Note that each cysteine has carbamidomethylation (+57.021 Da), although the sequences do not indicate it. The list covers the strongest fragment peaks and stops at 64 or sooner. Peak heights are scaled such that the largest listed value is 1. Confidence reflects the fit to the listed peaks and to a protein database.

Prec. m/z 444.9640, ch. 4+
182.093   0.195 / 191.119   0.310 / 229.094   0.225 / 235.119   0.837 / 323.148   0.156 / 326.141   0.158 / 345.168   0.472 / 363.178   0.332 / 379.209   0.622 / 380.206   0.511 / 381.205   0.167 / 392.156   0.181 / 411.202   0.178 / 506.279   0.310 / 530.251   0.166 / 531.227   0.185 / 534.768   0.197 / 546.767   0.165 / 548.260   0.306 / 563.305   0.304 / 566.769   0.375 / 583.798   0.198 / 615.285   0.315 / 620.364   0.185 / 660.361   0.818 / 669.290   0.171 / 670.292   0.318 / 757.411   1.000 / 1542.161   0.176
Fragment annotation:
| m/z | ion |
|---|---|
| 182.093 | b3^2+ |
| 229.094 | internal-GGN |
| 235.119 | b2 |
| 345.168 | b3-H2O |
| 363.178 | b3 |
| 379.209 | y7^2+ |
| 411.202 | internal-PQQG |
| 506.279 | y4 |
| 530.251 | b5-H2O |
| 531.227 | b5-NH3 |
| 534.768 | y11-CH4SO^2+ |
| 548.260 | b5 |
| 563.305 | y5 |
| 566.769 | y11^2+ |
| 660.361 | y6 |
| 757.411 | y7 |
Proposed peptide: HPQQGPGGNM[+15.9949]PPGPPRH - very strong
PTMs: oxidation on M10; Formula: C75H113N27O22S; Monoisotopic mass: 1775.8274 Da; Error: -0.3 ppm; Explained intensity: 68%; Protein match: glycogenin glucosyltransferase (RvY_10136-1, A0A1D1VGA2); Residues: 706-722; Order not shown by the fragments: H1-P2, Q4-G5, G7-M10, P14-H17

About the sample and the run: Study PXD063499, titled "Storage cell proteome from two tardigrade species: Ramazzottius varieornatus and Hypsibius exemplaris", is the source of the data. Species in the dataset: Ramazzottius varieornatus and Hypsibius exemplaris. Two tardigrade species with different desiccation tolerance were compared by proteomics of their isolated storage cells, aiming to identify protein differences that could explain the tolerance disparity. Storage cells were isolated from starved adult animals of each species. The sample: material: storage cells; treatment: starved 48 h. Digestion was done with trypsin. Mass spectrometer: Orbitrap Exploris 480. Fragmentation method: HCD.